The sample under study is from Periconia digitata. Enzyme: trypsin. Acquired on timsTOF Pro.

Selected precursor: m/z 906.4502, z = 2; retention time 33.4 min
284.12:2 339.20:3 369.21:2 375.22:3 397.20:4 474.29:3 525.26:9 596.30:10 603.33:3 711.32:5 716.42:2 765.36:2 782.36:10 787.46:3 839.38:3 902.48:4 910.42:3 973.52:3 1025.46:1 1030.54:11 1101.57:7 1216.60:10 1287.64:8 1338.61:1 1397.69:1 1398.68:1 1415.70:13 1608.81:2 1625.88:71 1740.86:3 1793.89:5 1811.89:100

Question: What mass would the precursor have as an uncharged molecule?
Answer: The m/z less the proton mass (1.00728), all multiplied by 2, is 1810.886 Da.

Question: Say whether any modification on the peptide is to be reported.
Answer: No, nothing to report.

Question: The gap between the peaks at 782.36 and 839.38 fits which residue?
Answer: The separation is 57.02, consistent with glycine (G) at residue mass 57.02.

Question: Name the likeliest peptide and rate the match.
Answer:
* ADPIQADAGADALEVIDK (confidence 0.99)

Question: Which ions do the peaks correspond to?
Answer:
b3	284.12
PIQ internal	339.20
a4	369.21
y3	375.22
b4	397.20
y4	474.29
b5	525.26
b6	596.30
y5	603.33
b7	711.32
y6	716.42
b8	782.36
y7	787.46
b9	839.38
y8	902.48
b10	910.42
y9	973.52
b11	1025.46
y10	1030.54
y11	1101.57
y12	1216.60
y13	1287.64
b14	1338.61
y14-H2O	1397.69
y14-NH3	1398.68
y14	1415.70
y16-NH3	1608.81
y17	1740.86
precursor	1811.89

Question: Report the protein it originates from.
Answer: Succinate dehydrogenase [ubiquinone] flavoprotein subunit, mitochondrial (PDIGIT_LOCUS4577, A0A9W4XH75), residues 550 to 567.

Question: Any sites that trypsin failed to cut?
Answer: Missed sites: 0.

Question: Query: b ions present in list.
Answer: b3, b4, b5, b6, b7, b8, b9, b10, b11 and b14.